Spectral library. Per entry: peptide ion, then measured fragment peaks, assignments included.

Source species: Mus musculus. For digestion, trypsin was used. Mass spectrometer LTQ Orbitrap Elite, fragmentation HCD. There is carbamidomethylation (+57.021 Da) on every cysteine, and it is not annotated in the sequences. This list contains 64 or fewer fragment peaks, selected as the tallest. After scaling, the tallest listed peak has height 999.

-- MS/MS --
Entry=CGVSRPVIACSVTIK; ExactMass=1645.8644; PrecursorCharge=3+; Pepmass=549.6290
Mass | Relative | annotation
:--- | :--- | :---
136.076 | 94 | 
147.112 | 137 | y_1
149.212 | 72 | 
151.810 | 66 | 
177.590 | 71 | 
181.544 | 319 | 
181.565 | 312 | 
201.032 | 125 | 
218.059 | 263 | b_2
219.112 | 90 | 
239.115 | 112 | 
260.196 | 98 | y_2
264.134 | 838 | 
292.129 | 107 | 
317.128 | 207 | b_3
361.243 | 85 | y_3
378.694 | 165 | b_7 2+
435.235 | 195 | b_8 2+
436.792 | 107 | 
519.281 | 89 | 
540.520 | 93 | 
543.625 | 601 | parent-H2O 3+
547.347 | 124 | y_5
620.348 | 135 | 
665.878 | 780 | y_12 2+
667.361 | 108 | 
672.268 | 94 | 
691.377 | 174 | 
707.377 | 314 | y_6
715.413 | 534 | y_13 2+
739.358 | 157 | b_7-NH3
743.924 | 508 | y_14 2+
745.395 | 119 | 
745.878 | 100 | 
756.375 | 222 | b_7
778.416 | 502 | y_7
806.407 | 999 | 
969.475 | 238 | 
Probability: 99%

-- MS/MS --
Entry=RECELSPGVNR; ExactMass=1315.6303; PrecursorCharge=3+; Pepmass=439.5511
Mass | Relative | annotation
:--- | :--- | :---
129.102 | 51 | internal GV-CO
148.444 | 24 | 
155.081 | 27 | internal PG
157.096 | 43 | internal GV
164.558 | 23 | 
175.119 | 83 | y_1
181.548 | 107 | 
181.567 | 34 | 
197.127 | 54 | 
201.124 | 36 | internal LS
215.139 | 136 | 
239.469 | 26 | 
246.631 | 71 | 
251.149 | 47 | 
271.656 | 846 | y_5 2+
274.185 | 46 | 
275.124 | 27 | 
279.585 | 27 | 
288.116 | 41 | b_4 2+
289.164 | 29 | y_2
302.129 | 29 | 
315.171 | 87 | y_6 2+
342.205 | 28 | 
345.223 | 59 | 
347.520 | 27 | 
365.669 | 33 | 
379.171 | 78 | b_6-H2O 2+
388.173 | 253 | b_6 2+
388.230 | 68 | y_3
395.204 | 39 | 
412.231 | 132 | 
413.696 | 44 | 
422.230 | 38 | 
427.566 | 100 | 
433.242 | 277 | 
433.572 | 200 | 
433.913 | 45 | 
445.252 | 370 | y_4
446.180 | 84 | b_3
473.284 | 52 | 
479.267 | 33 | 
480.760 | 175 | 
492.258 | 91 | 
537.302 | 55 | 
537.802 | 74 | 
542.305 | 999 | y_5
547.231 | 47 | a_4
549.202 | 37 | 
574.752 | 31 | 
575.225 | 578 | b_4
584.326 | 35 | 
587.326 | 92 | 
594.217 | 61 | 
603.222 | 99 | 
612.333 | 47 | 
629.336 | 179 | y_6
634.300 | 62 | 
660.310 | 39 | a_5
686.400 | 37 | 
688.308 | 385 | b_5
747.353 | 86 | 
757.330 | 95 | b_6-H2O
775.340 | 299 | b_6
823.451 | 61 | 
Probability: 99%

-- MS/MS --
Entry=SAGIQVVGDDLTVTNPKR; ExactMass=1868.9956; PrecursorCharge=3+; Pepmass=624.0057
Mass | Relative | annotation
:--- | :--- | :---
149.955 | 47 | 
159.077 | 63 | b_2
171.113 | 56 | internal GI
175.119 | 98 | y_1
181.548 | 421 | 
214.158 | 62 | 
216.098 | 390 | b_3
242.149 | 161 | internal IQ
299.173 | 116 | y_5-H2O 2+
301.187 | 395 | a_4
310.172 | 90 | 
311.123 | 71 | 
329.183 | 186 | b_4
400.263 | 90 | y_3
439.234 | 124 | b_5-H2O
440.223 | 86 | b_5-NH3
457.241 | 79 | b_5
464.230 | 121 | 
502.223 | 113 | 
502.721 | 461 | 
508.617 | 124 | 
522.293 | 78 | y_9 2+
526.224 | 87 | 
547.264 | 78 | 
577.314 | 139 | 
579.810 | 126 | y_10 2+
587.951 | 202 | 
608.320 | 720 | y_11 2+
615.356 | 247 | y_5
657.853 | 999 | y_12 2+
702.345 | 110 | 
707.389 | 980 | y_13 2+
714.423 | 89 | y_6
762.411 | 286 | y_14-H2O 2+
762.908 | 454 | y_14-NH3 2+
763.898 | 116 | 
771.417 | 987 | y_14 2+
815.468 | 249 | y_7
856.466 | 283 | y_16 2+
928.551 | 85 | y_8
1003.433 | 99 | 
1004.447 | 326 | 
1086.519 | 103 | 
1215.626 | 150 | y_11
1314.682 | 87 | y_12
Probability: 99%